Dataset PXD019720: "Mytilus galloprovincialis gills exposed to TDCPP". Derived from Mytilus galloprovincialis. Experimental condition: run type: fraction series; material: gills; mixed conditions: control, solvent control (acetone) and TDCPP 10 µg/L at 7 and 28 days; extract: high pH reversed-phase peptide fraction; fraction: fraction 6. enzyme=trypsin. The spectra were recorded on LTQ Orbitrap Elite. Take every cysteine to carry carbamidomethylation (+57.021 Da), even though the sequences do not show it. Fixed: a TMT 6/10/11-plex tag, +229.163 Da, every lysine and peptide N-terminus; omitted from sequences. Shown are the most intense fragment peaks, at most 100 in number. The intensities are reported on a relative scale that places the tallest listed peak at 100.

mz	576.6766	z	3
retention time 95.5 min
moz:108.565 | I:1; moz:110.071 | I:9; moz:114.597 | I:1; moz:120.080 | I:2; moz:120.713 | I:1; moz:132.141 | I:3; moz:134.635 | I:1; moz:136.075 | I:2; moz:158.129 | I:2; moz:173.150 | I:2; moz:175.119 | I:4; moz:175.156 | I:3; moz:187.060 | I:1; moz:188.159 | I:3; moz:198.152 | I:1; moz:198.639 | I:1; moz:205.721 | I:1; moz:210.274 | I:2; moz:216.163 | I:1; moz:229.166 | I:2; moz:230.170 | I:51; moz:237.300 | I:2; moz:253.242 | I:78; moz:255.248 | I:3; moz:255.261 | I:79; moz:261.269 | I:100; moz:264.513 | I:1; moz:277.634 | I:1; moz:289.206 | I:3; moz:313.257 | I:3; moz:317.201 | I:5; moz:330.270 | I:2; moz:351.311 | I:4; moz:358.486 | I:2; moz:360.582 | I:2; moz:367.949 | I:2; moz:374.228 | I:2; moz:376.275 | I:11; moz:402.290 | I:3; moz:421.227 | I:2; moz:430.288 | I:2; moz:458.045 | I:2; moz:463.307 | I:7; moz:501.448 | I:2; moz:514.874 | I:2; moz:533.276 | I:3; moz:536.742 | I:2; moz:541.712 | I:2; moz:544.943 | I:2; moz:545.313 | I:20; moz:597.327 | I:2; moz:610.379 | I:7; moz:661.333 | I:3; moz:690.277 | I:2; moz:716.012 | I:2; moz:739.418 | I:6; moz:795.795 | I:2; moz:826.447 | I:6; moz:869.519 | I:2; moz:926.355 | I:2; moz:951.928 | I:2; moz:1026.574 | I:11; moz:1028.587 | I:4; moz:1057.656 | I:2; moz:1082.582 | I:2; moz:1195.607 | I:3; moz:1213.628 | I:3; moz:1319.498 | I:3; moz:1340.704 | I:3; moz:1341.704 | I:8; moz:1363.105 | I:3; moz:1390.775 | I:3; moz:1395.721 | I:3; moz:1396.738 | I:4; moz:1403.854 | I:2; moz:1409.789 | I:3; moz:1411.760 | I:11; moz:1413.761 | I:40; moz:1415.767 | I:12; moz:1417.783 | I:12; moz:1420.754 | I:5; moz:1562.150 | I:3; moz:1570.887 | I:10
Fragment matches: {"120.080": "F immonium", "230.170": "whole tag", "289.206": "a1", "317.201": "b1", "376.275": "y1", "402.290": "a2", "430.288": "b2", "463.307": "y2", "545.313": "b3", "610.379": "y3", "739.418": "y4", "826.447": "y5"}
Best candidate: SLDKSEFSK (prob. 90%)
Modified residues: only the fixed ones | Calculated mass: 1727.0074 Da | Error: +0.3 ppm | Bond coverage: 8 of 8 | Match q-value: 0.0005 | Protein: EF-hand domain-containing protein (AM593_08310, A0A3R5Q145) | Protein positions: 58-66